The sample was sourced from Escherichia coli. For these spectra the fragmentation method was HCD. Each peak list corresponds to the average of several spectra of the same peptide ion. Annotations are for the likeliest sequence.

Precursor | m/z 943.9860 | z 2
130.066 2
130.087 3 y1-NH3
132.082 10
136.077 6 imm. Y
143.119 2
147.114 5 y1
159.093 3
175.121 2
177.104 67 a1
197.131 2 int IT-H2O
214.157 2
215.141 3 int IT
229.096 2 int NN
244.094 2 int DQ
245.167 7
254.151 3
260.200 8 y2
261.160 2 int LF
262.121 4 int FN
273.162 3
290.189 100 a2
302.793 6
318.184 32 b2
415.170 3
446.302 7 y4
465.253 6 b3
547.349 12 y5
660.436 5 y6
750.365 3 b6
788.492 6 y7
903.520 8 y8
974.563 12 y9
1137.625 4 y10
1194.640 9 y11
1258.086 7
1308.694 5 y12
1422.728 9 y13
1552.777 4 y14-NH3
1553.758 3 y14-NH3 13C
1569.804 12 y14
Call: (+57.02)-FLFNNGYADQITSVLK
Confidence: 0.99
Mods: carbamidomethylation on the N-terminus
Molecular formula: C87H131N21O26
Monoisotopic mass: 1885.9574 Da
Intensity explained: 87%
Source protein: Bifunctional aldehyde-alcohol dehydrogenase AdhE (adhE, P0A9Q7)
Order not shown by the fragments: F1-L2, S13-V14